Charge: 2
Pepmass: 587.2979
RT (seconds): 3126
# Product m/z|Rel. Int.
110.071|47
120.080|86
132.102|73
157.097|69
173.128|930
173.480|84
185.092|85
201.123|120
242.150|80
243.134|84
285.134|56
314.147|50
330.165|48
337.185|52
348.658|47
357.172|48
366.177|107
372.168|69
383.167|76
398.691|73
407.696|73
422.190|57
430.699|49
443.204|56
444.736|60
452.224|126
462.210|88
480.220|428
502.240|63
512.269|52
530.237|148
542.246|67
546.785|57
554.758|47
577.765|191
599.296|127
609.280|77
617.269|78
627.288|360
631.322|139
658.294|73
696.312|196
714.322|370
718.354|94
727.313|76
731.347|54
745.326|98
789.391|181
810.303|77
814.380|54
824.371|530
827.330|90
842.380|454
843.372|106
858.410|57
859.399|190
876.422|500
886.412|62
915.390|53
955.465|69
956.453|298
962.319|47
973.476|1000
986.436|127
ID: SLPSASHFSQL (confidence 0.99)
Elemental formula: C52H80N14O17; Bond coverage: 6 of 10; Protein: Protein PRRC2C (PRRC2C, Q9Y520); Location: 2351-2361; Order not shown by the fragments: S1-L2, H7-Q10
Annotation: 110.07 (immonium H) | 120.08 (immonium F) | 132.10 (y1) | 157.10 (int(PS-CO)) | 173.13 (a2) | 185.09 (int(PS)) | 201.12 (b2) | 242.15 (y2-H2O) | 243.13 (y2-NH3) | 285.13 (int(HF)) | 330.17 (y3-NH3) | 372.17 (int(SHF)) | 383.17 (int(SASH)) | 443.20 (int(ASHF)) | 480.22 (int(PSASH)) | 627.29 (int(PSASHF)) | 631.32 (y5) | 718.35 (y6) | 789.39 (y7) | 858.41 (y8-H2O) | 859.40 (y8-NH3) | 876.42 (y8) | 955.47 (y9-H2O) | 956.45 (y9-NH3) | 973.48 (y9)

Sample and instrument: Sample from Homo sapiens. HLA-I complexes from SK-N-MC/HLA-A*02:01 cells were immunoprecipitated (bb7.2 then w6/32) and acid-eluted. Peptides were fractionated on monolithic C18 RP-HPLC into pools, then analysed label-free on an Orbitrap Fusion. Sample details: run type: fraction series; strain: SK-N-MC expressing HLA-A*02:01; material: cells; health: Ewing sarcoma; treatment: untreated; extract: HLA class I peptides (bb7.2 immunoprecipitation); fraction: 9. Data were acquired on peptides that had not been treated with a protease. Instrument for these spectra: Orbitrap Fusion.